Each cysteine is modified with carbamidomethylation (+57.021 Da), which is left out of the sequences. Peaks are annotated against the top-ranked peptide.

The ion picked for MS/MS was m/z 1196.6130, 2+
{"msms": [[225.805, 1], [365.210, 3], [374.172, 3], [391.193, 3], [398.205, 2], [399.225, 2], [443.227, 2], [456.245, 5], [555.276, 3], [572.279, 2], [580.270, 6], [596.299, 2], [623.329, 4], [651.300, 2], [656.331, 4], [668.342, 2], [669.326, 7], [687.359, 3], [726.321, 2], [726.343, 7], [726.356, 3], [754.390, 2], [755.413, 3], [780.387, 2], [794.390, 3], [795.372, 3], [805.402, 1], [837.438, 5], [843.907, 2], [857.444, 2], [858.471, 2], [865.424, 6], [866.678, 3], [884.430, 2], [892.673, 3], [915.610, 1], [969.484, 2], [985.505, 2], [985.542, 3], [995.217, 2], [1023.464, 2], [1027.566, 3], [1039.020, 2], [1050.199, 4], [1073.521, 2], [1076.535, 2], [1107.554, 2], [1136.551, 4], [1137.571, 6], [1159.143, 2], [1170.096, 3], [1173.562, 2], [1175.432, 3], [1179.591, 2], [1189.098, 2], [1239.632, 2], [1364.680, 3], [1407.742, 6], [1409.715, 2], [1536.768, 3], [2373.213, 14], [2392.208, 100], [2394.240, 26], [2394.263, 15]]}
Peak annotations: 623.329 y5, 794.390 y7, 865.424 y8, 1136.551 y11, 1407.742 y14, 1536.768 y15, 443.227 b5, 985.505 b11, 1039.020 y22-NH3²⁺, 668.342 b8-H2O, 669.326 b8-NH3, 726.343 b9-NH3, 1239.632 b14-NH3
Candidates: {"QLGGSATAGLEASLGTLAGNFDSVR": "fairly high, 90%"}
Monoisotopic mass: 2391.2030 Da; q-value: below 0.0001; Observed mass: 2391.211 Da; Order not fixed by the main ion series: Q1-S5, A6-L10, A12-L14, G15-L17, G19-N20, F21-R25

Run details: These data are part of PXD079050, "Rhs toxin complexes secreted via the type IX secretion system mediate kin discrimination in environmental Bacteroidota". Sample source (organism): Chryseobacterium nematophagum. Sample conditions: material: culture supernatant (secreted proteins); genotype: wild type; time: overnight culture; extract: TCA precipitation. Enzyme: trypsin. Note that the instrument was timsTOF HT.